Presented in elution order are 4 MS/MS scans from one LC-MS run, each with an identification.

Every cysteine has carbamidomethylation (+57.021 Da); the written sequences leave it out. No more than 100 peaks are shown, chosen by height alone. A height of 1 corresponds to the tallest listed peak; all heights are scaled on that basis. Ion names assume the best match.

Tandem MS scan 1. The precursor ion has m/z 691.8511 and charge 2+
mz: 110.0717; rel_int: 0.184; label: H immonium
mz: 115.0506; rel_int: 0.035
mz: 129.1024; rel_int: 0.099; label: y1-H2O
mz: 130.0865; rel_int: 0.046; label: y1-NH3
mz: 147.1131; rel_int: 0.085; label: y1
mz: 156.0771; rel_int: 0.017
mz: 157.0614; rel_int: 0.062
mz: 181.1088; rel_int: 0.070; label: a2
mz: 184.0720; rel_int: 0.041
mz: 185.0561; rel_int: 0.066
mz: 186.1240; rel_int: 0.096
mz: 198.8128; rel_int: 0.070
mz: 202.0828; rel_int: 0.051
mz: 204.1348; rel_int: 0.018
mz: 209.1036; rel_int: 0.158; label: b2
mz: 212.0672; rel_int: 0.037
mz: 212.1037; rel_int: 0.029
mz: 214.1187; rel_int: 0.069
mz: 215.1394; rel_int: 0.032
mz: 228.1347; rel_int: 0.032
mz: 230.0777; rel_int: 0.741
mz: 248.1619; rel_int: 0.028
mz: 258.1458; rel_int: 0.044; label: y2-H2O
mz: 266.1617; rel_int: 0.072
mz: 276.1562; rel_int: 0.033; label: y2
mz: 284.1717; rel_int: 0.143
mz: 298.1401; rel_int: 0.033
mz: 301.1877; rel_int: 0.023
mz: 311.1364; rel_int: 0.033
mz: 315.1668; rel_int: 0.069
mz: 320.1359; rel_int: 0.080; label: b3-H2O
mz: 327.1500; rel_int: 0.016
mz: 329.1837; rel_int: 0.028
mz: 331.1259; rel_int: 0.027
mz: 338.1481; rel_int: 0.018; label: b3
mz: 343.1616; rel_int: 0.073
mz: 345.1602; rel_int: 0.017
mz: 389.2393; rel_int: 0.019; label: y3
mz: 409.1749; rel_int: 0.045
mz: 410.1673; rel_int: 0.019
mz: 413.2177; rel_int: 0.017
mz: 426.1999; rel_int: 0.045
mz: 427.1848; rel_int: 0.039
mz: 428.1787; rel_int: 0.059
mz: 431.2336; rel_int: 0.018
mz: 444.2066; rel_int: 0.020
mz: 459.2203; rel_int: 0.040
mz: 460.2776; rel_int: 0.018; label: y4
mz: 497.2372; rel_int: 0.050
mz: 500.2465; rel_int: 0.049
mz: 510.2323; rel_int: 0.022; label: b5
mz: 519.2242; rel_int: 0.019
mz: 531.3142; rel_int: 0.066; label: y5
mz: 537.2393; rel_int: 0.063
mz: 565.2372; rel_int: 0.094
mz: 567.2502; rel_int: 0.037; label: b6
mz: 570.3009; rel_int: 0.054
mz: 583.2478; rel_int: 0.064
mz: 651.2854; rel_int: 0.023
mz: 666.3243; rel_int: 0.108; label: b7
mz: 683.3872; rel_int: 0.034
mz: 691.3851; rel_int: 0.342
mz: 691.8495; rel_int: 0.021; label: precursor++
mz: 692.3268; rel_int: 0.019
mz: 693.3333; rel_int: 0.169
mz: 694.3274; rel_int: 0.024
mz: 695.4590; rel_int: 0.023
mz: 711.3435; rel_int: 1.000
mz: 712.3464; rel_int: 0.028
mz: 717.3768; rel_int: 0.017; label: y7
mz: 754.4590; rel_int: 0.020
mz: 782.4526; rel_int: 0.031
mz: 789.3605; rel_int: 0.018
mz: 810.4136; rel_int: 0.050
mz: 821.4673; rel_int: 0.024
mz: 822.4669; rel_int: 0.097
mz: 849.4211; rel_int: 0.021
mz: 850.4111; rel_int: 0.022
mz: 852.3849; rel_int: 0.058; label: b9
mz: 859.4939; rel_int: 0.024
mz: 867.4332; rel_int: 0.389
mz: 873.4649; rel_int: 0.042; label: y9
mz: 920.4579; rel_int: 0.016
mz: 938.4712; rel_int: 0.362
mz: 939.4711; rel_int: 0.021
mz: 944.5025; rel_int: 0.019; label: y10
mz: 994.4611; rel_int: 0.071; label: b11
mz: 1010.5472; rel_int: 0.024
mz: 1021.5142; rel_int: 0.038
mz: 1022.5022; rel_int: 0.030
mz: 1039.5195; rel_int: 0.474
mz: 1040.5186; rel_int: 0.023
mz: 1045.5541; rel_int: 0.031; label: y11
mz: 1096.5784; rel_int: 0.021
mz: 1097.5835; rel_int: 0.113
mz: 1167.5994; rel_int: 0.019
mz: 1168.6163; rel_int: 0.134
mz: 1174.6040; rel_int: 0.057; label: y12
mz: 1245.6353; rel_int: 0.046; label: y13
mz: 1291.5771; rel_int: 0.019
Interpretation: HAETAGVADAALEK
Probability: 99%
Alternatives: none found

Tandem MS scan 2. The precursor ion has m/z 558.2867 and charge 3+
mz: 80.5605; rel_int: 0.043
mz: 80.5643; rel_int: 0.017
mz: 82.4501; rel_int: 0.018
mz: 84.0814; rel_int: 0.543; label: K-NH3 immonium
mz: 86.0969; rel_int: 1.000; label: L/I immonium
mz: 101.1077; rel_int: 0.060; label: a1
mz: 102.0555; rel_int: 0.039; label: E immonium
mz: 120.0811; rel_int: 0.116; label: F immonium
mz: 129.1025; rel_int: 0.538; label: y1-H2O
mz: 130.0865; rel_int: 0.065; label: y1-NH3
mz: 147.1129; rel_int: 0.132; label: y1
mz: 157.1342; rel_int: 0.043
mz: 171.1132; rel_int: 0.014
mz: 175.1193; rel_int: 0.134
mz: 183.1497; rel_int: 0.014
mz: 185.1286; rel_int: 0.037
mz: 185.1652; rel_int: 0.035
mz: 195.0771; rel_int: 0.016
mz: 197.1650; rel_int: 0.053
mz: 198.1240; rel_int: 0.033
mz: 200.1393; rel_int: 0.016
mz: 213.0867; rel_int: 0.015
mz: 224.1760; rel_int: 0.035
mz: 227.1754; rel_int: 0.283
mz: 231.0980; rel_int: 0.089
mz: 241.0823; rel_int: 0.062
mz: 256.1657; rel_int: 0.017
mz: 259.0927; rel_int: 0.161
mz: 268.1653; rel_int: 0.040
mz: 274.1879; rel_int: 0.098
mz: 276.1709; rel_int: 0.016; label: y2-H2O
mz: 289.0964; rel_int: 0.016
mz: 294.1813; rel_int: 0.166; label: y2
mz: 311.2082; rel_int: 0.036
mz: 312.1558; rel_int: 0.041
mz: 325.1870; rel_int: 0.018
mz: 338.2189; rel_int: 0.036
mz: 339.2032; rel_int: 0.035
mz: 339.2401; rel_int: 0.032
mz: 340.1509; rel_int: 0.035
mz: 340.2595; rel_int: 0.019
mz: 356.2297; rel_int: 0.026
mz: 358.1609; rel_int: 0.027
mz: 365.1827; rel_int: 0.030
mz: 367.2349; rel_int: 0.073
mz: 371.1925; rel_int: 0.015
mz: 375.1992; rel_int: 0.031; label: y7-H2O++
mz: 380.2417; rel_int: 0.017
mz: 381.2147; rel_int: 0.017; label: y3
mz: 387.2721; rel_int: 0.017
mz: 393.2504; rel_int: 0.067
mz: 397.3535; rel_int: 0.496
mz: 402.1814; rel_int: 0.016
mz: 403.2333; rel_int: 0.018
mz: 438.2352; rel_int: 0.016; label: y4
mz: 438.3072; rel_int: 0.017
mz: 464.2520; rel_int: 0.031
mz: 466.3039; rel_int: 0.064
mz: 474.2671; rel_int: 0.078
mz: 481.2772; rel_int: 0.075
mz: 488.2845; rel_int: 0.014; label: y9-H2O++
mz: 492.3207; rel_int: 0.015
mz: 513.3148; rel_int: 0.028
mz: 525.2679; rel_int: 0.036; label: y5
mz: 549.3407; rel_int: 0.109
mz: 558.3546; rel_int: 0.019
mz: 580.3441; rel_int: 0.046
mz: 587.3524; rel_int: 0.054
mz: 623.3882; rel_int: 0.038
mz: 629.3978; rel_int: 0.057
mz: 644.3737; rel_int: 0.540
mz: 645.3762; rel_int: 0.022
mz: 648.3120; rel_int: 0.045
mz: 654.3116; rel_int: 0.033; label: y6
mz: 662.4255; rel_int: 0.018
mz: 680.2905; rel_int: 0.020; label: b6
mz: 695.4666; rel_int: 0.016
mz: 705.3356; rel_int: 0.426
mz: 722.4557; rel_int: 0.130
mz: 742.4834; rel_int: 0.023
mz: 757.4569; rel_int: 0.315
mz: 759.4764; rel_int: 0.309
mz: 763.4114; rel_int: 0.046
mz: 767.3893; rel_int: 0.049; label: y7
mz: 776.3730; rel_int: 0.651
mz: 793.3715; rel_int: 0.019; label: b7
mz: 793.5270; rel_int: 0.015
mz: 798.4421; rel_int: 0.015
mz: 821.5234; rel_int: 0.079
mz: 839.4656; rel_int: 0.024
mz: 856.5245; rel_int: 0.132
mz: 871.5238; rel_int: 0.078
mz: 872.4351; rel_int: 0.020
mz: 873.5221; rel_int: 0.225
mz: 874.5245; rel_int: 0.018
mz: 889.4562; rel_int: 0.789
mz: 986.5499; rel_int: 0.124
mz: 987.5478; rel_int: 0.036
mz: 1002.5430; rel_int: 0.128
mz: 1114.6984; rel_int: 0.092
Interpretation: KYEDGSLLIESGSFK
Probability: 99%
Alternatives: none found
Likely also present: EEVIGLAEVR [z=2] - y1 175.1193, b2 259.0927, y2 274.1879, b3 358.1609, y3 403.2333, y4 474.2671, y5 587.3524, y6 644.3737, y7 757.4569, y8 856.5245

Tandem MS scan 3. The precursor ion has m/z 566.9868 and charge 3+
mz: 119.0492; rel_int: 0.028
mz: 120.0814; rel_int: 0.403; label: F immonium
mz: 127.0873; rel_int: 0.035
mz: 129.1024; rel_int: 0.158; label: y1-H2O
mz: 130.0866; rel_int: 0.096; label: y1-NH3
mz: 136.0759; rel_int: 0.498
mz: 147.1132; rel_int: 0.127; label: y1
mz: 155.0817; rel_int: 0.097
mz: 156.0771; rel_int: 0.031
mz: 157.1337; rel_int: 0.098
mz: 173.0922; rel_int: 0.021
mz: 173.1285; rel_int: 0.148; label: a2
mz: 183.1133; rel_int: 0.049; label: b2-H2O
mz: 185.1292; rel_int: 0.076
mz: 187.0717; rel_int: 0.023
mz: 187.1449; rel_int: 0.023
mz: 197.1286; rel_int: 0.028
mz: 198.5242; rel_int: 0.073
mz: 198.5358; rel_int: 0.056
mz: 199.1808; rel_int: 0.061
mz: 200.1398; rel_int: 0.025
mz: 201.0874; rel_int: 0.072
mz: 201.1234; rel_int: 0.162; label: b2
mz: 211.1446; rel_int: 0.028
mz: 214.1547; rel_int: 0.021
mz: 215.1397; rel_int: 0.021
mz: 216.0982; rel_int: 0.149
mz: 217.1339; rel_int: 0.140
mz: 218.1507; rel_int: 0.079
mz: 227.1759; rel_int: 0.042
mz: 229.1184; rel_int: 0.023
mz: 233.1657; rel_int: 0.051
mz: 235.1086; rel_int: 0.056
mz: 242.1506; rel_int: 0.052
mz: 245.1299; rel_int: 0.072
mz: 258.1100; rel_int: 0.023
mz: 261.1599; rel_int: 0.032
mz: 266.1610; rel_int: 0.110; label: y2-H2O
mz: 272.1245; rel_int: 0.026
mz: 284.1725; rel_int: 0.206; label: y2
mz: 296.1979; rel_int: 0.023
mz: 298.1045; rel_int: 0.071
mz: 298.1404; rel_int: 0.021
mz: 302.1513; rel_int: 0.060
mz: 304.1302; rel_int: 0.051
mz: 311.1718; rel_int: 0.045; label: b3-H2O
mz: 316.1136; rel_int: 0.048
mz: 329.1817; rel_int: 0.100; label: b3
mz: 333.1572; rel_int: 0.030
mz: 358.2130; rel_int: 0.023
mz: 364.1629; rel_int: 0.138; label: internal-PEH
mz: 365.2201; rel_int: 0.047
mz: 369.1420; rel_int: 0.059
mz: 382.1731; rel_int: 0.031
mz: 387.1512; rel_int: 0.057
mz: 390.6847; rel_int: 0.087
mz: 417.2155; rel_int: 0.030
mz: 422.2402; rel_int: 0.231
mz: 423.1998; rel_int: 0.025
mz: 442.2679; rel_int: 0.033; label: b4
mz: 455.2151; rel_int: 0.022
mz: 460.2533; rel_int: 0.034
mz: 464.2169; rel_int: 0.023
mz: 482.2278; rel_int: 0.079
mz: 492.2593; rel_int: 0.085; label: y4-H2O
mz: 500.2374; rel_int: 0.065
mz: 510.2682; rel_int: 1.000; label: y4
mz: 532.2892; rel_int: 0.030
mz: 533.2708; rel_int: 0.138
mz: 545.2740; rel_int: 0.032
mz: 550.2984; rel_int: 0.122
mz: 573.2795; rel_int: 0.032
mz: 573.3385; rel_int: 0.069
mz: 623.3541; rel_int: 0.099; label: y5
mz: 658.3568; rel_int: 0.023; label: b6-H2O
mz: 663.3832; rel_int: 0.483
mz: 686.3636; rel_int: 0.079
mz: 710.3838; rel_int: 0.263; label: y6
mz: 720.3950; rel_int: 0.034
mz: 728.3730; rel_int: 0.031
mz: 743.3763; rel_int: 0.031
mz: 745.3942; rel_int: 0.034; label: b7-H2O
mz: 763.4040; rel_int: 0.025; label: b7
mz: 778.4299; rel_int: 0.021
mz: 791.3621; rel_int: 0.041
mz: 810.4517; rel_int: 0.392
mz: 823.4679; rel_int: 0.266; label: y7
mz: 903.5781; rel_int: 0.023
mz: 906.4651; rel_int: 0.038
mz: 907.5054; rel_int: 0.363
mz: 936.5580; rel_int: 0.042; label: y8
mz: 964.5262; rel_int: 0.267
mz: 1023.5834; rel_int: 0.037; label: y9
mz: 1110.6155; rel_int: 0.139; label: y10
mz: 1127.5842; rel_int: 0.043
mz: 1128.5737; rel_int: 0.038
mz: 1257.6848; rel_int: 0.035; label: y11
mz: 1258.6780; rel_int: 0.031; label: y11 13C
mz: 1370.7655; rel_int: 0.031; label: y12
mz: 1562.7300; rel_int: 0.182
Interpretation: ISQLFSSLLSIPEHK
Probability: 99%
Alternatives: none found

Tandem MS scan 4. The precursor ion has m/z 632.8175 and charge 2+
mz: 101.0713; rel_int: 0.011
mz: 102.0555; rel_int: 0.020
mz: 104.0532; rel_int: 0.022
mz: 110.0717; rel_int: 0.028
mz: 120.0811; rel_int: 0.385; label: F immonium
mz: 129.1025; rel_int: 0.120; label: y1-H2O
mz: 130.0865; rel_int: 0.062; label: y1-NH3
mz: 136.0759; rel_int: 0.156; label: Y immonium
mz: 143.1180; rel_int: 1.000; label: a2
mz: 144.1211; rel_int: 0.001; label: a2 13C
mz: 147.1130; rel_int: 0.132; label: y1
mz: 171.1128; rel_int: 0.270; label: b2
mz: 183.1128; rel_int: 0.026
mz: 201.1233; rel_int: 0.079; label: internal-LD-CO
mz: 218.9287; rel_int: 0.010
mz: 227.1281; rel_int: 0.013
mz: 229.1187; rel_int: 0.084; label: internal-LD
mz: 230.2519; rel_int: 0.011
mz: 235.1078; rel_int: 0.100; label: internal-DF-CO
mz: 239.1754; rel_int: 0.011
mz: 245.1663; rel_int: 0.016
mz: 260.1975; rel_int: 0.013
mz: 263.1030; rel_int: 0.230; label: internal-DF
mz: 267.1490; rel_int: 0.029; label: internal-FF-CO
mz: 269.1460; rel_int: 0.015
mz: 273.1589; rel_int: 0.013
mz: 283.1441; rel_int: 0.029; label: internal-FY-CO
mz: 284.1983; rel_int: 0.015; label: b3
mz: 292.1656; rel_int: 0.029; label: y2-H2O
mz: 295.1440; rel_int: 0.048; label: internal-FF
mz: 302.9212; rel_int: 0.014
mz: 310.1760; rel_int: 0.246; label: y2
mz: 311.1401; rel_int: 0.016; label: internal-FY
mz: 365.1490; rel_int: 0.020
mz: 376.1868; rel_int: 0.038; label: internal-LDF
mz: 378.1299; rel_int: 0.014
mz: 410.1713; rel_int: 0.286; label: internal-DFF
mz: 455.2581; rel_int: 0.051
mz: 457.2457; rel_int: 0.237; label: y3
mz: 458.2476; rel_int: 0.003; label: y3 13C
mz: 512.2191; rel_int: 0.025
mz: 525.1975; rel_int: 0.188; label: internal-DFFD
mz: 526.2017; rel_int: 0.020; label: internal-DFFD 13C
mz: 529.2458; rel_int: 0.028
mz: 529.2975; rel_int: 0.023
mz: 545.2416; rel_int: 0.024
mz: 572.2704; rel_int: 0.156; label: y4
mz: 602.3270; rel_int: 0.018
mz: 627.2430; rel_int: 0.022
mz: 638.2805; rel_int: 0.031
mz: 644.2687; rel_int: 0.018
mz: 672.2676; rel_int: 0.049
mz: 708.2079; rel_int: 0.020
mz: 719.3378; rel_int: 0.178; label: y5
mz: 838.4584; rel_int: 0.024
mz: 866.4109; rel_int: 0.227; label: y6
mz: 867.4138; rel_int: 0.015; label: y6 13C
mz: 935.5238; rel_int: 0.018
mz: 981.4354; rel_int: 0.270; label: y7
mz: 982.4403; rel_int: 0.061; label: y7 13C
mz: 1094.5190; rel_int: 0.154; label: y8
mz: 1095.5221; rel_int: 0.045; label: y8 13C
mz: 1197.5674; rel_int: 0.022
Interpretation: GILDFFDFYK
Probability: 99%
Alternatives: none found

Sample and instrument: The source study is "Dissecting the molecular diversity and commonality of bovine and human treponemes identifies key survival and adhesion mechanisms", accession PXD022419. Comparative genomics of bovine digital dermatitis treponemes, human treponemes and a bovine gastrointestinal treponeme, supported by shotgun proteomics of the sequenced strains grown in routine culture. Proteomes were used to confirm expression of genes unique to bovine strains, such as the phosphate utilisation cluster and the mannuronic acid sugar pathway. Recorded for this sample: organism: Treponema phagedenis; material: cell pellet. Proteins were digested with trypsin. Instrument | Q Exactive.